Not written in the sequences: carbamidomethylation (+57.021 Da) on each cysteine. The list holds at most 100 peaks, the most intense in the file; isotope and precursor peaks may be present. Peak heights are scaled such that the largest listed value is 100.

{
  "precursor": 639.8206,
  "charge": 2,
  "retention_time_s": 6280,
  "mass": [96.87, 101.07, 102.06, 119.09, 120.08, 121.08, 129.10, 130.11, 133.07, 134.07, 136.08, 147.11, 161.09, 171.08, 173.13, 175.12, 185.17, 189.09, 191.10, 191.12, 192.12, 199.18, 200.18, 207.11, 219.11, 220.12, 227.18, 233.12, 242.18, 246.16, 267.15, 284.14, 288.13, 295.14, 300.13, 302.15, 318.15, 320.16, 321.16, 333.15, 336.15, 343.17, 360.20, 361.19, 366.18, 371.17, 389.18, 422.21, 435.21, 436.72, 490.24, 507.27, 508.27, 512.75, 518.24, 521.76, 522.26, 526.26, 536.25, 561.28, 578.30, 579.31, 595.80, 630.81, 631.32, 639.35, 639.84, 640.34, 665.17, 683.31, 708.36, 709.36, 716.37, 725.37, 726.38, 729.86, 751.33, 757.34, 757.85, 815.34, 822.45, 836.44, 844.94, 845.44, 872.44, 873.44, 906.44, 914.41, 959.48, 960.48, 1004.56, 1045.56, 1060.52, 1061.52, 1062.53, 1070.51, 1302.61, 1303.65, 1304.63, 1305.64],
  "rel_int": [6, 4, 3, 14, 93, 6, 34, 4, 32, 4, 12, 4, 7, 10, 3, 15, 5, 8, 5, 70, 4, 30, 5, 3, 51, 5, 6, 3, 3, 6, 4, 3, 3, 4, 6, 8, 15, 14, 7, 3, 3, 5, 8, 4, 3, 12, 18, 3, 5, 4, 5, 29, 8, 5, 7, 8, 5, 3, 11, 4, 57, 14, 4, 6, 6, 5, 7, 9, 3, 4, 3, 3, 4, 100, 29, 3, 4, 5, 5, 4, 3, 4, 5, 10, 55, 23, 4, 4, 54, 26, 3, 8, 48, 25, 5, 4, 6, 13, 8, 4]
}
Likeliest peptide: AFTSFFAFNAR, probability 99%
Modified residues: none
Calculated monoisotopic mass: 1277.6193 Da
Bond coverage: 9 of 10
Protein match: Sister chromatid cohesion protein PDS5 (PDS5, Q04264)
Location: 501-511
Protein's organism: Saccharomyces cerevisiae
Neutral mass: 1277.627 Da
Residues whose order the peaks leave open: A1-F2
Interpreted peaks: 120.08: immonium F, 121.08: immonium F M+1, 161.09: int. TS-CO, 171.08: int. TS-H2O, 175.12: y1+, 189.09: int. TS, 191.12: a2+, 192.12: a2+ M+1, 219.11: b2+, 220.12: b2+ M+1, 246.16: y2+, 267.15: int. FF-CO, 295.14: int. FF, 302.15: b3-H2O+, 318.15: int. FTS-H2O, 320.16: b3+, 321.16: b3+ M+1, 333.15: int. AFN, 336.15: int. FTS, 343.17: y3-NH3+, 360.20: y3+, 389.18: b4-H2O+, 436.72: y7++, 490.24: y4-NH3+, 507.27: y4+, 521.76: y9-H2O++, 522.26: y9-H2O++ M+1, 536.25: b5-H2O+, 561.28: y5-NH3+, 578.30: y5+, 579.31: y5+ M+1, 630.81: precursor-H2O++, 683.31: b6-H2O+, 725.37: y6+, 726.38: y6+ M+1, 872.44: y7+, 873.44: y7+ M+1, 959.48: y8+, 960.48: y8+ M+1, 1060.52: y9+, 1061.52: y9+ M+1, 1062.53: y9+ M+2

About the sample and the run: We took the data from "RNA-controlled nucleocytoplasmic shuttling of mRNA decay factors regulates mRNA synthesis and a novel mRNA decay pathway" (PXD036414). The origin of the sample is Saccharomyces cerevisiae. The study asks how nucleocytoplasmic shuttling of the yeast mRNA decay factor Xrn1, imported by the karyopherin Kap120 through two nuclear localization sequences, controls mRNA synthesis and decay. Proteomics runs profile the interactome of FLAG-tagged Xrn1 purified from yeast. Sample conditions: treatment: anti-FLAG pull-down (bait Xrn1-FLAG); extract: SDS-PAGE in-gel tryptic digest. Protease for the digest: trypsin. The peptide ions were fragmented by HCD; the mass spectrometer was Q Exactive.